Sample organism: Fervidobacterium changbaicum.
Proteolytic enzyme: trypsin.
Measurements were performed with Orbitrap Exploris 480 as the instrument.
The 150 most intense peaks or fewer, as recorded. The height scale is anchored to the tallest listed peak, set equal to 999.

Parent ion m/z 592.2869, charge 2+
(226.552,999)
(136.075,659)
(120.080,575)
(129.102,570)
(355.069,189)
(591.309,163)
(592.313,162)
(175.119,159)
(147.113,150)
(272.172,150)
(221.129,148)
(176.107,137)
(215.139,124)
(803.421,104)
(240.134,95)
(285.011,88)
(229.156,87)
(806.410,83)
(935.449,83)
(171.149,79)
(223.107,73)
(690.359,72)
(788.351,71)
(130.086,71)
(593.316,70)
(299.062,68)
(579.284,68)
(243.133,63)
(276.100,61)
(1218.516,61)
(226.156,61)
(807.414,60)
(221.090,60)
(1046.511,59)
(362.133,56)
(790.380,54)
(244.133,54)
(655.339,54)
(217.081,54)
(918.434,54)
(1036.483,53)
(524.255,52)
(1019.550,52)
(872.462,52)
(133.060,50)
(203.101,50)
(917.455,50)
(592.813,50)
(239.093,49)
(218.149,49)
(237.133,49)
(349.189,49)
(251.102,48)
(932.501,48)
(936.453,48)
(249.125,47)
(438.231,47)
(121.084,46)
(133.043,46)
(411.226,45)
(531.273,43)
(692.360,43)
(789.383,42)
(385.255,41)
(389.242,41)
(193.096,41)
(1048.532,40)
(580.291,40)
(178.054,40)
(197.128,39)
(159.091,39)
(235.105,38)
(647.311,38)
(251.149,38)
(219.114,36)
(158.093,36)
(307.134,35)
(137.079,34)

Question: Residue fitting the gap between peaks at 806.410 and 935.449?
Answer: Delta = 129.039; match: glutamate (E) (residue mass 129.043).

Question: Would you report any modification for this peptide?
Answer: No modifications to list.

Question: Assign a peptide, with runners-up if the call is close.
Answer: FTENLTEMAK, 99%

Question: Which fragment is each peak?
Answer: 120.080 -> F immonium; 121.084 -> F immonium M+1; 129.102 -> y1-H2O; 130.086 -> y1-NH3; 147.113 -> y1; 218.149 -> y2; 221.129 -> a2; 249.125 -> b2; 349.189 -> y3; 579.284 -> y5; 580.291 -> y5 M+1; 692.360 -> y6; 789.383 -> y7-NH3; 806.410 -> y7; 807.414 -> y7 M+1; 917.455 -> y8-H2O; 918.434 -> y8-NH3; 935.449 -> y8; 936.453 -> y8 M+1; 1036.483 -> y9

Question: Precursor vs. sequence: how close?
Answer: From the calculated m/z, 592.2868, an error of +0.1 ppm follows.

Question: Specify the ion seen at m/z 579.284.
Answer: mz=579.284; ion=y5; description=the last 5 residues (TEMAK), charge 1+